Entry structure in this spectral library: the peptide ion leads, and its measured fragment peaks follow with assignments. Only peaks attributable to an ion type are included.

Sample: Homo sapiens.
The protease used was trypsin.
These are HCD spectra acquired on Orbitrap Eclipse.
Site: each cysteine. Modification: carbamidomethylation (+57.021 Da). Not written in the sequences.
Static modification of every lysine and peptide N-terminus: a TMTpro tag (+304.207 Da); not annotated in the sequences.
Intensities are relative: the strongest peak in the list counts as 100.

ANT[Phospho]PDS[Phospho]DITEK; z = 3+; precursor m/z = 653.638
203.102	6	int TE-CO
213.086	14	int PD
231.097	5	int TE
281.679	4	y2-H2O²⁺
305.214	13	tag ion
348.256	4	a1
376.251	22	b1
451.319	69	y1
490.294	73	b2
495.111	4	int PDS[Phospho]D
562.351	12	y2-H2O
573.331	100	b3-H3PO4
580.362	53	y2
663.398	6	y3-H2O
671.307	5	b3
681.409	87	y3
785.408	4	b5-H3PO4
794.493	5	y4
883.386	4	b5
1067.433	15	b7-H3PO4
1165.411	4	b7
Match probability: 99%

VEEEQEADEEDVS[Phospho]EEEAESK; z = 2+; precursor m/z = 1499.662
241.081	9	int EE-H2O
259.092	9	int EE
305.213	66	tag ion
376.287	57	a1
404.282	100	b1
451.319	51	y1
505.331	8	a2
533.324	75	b2
538.351	84	y2
634.372	16	a3
649.380	11	y3-H2O
662.367	52	b3
667.393	30	y3
738.430	37	y4
763.414	16	a4
791.409	57	b4
867.473	17	y5
891.472	11	a5
919.466	34	b5
996.511	16	y6
1020.515	15	a6
1048.509	36	b6
1119.547	12	b7
1194.575	23	y8-H3PO4
1234.572	32	b8
1293.646	22	y9-H3PO4
1363.618	9	b9
1364.629	9	b9 iso1
1408.670	7	y10-H3PO4
1409.670	11	y10-H3PO4 iso1
1607.682	11	b11
1608.684	19	b11 iso1
Match probability: 99%

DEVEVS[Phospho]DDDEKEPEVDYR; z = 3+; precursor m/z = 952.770
136.075	4	immonium Y
158.092	3	y1-NH3
175.118	12	y1
199.107	1	int EP-CO
227.102	3	int EP
305.214	4	tag ion
320.171	1	y2-H2O
321.155	8	y2-NH3
326.170	2	int PEV
338.181	100	y2
420.241	12	b1
436.182	2	y3-NH3
441.197	3	int PEVD
453.208	3	y3
521.288	3	a2
549.283	14	b2
552.276	5	y4
562.351	2	int EK
620.356	3	a3
648.351	9	b3
670.362	1	y8²⁺
670.863	1	y8²⁺ iso1
734.882	3	y9²⁺
735.384	3	y9²⁺ iso1
749.398	2	a4
761.345	2	y6-NH3
777.393	12	b4
778.371	20	y6
792.397	3	y10²⁺
792.896	3	y10²⁺ iso1
806.419	1	int DEKE
849.908	2	y11²⁺
850.409	3	y11²⁺ iso1
876.461	3	b5
907.414	4	y7
926.451	2	b11-H3PO4²⁺
990.979	1	b12-H3PO4²⁺
1060.506	3	b7-H3PO4
1175.535	2	b8-H3PO4
1176.539	2	b8-H3PO4 iso1
1290.569	3	b9-H3PO4
1291.571	4	b9-H3PO4 iso1
Match probability: 99%

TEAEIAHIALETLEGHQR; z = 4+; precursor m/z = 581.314
110.071	68	immonium H
157.133	7	int IA-CO
175.118	16	y1
181.108	6	int AH-CO
185.127	9	int IA
187.143	9	int TL-CO
195.087	8	int GH
209.102	13	int AH
215.138	11	int TL
220.621	14	y3²⁺
223.154	14	int HI-CO
243.133	5	int EI
249.132	10	y4²⁺
251.149	9	int HI
286.150	10	y2-NH3
303.176	18	y2
304.647	9	y5-H2O²⁺
306.119	4	int EGH-H2O
322.186	15	int IAH
323.145	6	int GHQ
324.129	6	int EGH
370.195	5	y6²⁺
406.261	9	b1
440.235	15	y3
480.230	6	y4-NH3
497.256	76	y4
528.785	100	b7²⁺
535.304	22	b2
585.327	42	b8²⁺
585.828	42	b8²⁺ iso1
606.341	24	b3
608.288	14	y5-H2O
620.845	67	b9²⁺
621.347	69	b9²⁺ iso1
626.299	76	y5
677.388	18	b10²⁺
677.889	21	b10²⁺ iso1
707.388	8	a4
735.383	75	b4
739.383	23	y6
741.908	14	b11²⁺
783.427	11	b12-H2O²⁺
783.928	19	b12-H2O²⁺ iso1
840.430	16	y7
848.466	25	b5
919.503	73	b6
969.472	13	y8
1082.555	7	y9
1153.593	20	y10
1266.677	5	y11
1267.680	5	y11 iso1
Match probability: 99%

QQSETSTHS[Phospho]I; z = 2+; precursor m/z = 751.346
110.071	100	immonium H
201.123	9	y2-H3PO4
211.118	5	int TH-CO
239.113	20	int TH
305.064	7	int HS[Phospho]
305.214	8	tag ion
338.182	61	y3-H3PO4
405.278	8	a1
433.273	41	b1
436.158	27	y3
439.229	10	y4-H3PO4
526.261	6	y5-H3PO4
561.331	29	b2
627.308	6	y6-H3PO4
636.810	7	b9-H3PO4²⁺
648.363	17	b3
749.410	7	a4
777.405	32	b4
878.452	20	b5
947.473	16	b6-H2O
965.484	17	b6
1048.520	19	b7-H2O
1066.531	15	b7
Match probability: 99%

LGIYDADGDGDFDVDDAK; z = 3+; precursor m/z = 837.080
120.080	49	immonium F
136.075	35	immonium Y
159.075	8	int DA-CO
173.055	13	int DG
187.070	11	int DA
187.107	15	int DV-CO
215.102	7	int DV
235.106	14	int DF-CO
263.101	22	int DF
279.096	25	int YD
288.081	18	int DGD
302.097	7	int DAD
305.213	27	tag ion
345.103	12	int DGDG
359.118	6	int DADG
390.302	12	a1
418.297	40	b1
435.149	6	int DGDF
451.319	100	y1
475.319	52	b2
522.356	61	y2
560.408	25	a3
588.403	98	b3
637.382	41	y3
734.398	6	y4-H2O
751.465	31	b4
752.409	72	y4
851.477	17	y5
866.492	51	b5
937.528	17	b6
938.532	17	b6 iso1
966.503	14	y6
1052.555	23	b7
1053.558	25	b7 iso1
1224.603	6	b9
1396.653	6	b11
Match probability: 99%